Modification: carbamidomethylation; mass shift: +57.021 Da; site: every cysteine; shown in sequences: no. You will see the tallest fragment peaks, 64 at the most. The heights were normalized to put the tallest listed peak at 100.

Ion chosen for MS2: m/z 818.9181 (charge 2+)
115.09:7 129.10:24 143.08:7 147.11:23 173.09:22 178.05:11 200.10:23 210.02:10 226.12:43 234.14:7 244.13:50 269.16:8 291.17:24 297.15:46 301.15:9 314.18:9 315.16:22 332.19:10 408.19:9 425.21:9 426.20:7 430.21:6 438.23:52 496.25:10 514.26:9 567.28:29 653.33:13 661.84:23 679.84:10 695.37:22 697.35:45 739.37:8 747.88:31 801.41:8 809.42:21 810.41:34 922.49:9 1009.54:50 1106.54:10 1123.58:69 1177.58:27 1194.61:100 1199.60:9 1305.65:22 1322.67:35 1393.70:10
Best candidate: AATAQANSLNKEFGSK
Est. probability: 99%
Not ruled out: none
Formula: C69H113N21O25
Bonds covered: 14 of 15
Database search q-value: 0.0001
Order not shown by the fragments: none
Assigned peaks: {"y1": 147.11, "y2": 234.14, "y3": 291.17, "y4": 438.23, "y5": 567.28, "y6": 695.37, "y7": 809.42, "y8": 922.49, "y9": 1009.54, "y10": 1123.58, "y11": 1194.61, "y12": 1322.67, "y12^2+": 661.84, "y13": 1393.70, "y13^2+": 697.35, "y14^2+": 747.88, "b2": 143.08, "b3": 244.13, "b4": 315.16, "b6": 514.26, "b12": 1199.60, "y1-18": 129.10, "y10-17": 1106.54, "y11-17": 1177.58, "y12-17": 1305.65, "y12-17^2+": 653.33, "y14-17^2+": 739.37, "b3-18": 226.12, "b4-18": 297.15, "b5-18": 425.21, "b5-17": 426.20, "b6-18": 496.25, "a2": 115.09, "parent-17^2+": 810.41, "int(AT)": 173.09, "int(AQ)": 200.10, "int(TAQ)": 301.15}

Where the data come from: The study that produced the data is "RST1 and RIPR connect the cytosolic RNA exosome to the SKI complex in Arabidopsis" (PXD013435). Biological source: Arabidopsis thaliana. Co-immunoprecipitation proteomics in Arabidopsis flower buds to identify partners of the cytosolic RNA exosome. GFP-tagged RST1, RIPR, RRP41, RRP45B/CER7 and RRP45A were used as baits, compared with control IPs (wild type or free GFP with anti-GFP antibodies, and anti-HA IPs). Recorded for this sample: strain: Col-0; material: flower buds. Proteins were cut into peptides with trypsin. Measured on Q Exactive.